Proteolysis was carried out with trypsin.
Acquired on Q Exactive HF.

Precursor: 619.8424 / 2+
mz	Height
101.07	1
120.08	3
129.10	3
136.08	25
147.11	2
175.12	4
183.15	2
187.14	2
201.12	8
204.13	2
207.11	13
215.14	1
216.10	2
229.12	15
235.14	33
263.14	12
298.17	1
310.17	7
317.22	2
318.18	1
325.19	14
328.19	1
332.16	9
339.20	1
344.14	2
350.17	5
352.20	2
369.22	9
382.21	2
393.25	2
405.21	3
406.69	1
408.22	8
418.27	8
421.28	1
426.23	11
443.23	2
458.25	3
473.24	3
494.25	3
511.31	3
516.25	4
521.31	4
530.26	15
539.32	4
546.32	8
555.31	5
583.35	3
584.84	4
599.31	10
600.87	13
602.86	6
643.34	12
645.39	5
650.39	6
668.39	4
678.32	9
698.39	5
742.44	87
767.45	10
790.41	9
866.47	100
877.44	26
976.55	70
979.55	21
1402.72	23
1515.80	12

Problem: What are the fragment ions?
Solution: Q immonium (101.07), F immonium (120.08), y1-H2O (129.10), Y immonium (136.08), y1 (147.11), y2 (204.13), a2 (235.14), b2 (263.14), y3 (317.22), int. PVQ (325.19), b3-H2O (332.16), b3 (350.17), y4 (418.27), int. PVQT (426.23), int. PVQTL (539.32), y5 (546.32), y7 (742.44), y9 (976.55)

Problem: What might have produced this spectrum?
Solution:
- YVSFPVQTLGK [very strong, 99%]

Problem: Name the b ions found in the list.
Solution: b2 and b3.